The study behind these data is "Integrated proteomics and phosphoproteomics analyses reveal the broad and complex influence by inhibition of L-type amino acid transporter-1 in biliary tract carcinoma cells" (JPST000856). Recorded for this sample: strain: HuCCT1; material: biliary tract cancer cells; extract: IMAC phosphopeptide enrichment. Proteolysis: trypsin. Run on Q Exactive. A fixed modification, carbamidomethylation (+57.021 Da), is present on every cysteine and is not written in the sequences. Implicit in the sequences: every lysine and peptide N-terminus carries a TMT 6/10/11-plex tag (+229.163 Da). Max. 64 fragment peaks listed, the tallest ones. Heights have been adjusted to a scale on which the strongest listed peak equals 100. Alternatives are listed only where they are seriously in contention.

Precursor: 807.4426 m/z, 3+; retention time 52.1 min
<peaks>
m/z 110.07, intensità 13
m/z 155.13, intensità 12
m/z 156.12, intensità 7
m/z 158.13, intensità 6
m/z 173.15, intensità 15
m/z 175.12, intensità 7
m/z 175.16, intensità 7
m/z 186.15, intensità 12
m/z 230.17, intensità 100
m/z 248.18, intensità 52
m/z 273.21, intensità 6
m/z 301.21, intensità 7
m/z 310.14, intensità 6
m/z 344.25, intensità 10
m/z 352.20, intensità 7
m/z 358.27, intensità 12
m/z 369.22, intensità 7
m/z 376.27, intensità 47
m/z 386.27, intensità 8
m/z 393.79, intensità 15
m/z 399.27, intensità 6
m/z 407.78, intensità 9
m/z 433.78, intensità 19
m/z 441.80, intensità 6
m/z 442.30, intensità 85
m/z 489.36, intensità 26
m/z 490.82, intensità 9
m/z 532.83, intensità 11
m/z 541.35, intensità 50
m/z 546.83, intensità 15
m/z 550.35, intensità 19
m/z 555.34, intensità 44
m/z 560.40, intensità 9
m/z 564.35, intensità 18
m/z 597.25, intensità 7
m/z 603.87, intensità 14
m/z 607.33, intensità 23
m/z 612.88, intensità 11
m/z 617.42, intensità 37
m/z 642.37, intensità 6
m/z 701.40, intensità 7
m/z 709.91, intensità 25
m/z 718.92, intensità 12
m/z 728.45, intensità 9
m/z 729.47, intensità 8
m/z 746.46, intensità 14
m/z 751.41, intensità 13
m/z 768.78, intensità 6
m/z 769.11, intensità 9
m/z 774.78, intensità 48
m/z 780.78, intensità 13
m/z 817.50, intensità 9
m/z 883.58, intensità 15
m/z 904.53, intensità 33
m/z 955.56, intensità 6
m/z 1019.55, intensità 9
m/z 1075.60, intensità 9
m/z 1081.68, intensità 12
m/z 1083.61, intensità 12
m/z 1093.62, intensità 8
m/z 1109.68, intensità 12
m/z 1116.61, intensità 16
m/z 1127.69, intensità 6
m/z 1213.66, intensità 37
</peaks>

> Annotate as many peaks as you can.
230.17 cleaved tag
442.30 b4-H3PO4(2+)
774.78 precursor-H3PO4(3+)
376.27 y1
555.34 b6-H3PO4(2+)
1213.66 y10
617.42 y4
904.53 y7
489.36 y2
709.91 b9-H3PO4(2+)
607.33 y10(2+)
1116.61 y9
883.58 b4-H3PO4
746.46 y5
603.87 b7-H3PO4(2+)
1109.68 b6-H3PO4
817.50 y6
1019.55 y8
560.40 y3
728.45 y5-H2O
407.78 b3(2+)
490.82 b5-H3PO4(2+)
386.27 b1
597.25 internal-PPDSAE
310.14 internal-PPD
399.27 b3-NH3(2+)

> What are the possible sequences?
* RKAS(ph)PEPPDSAEGALK (confidence 0.99)

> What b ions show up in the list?
b1 and b3.

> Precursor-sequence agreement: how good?
The computed m/z is 807.4433; the error is therefore -0.9 ppm.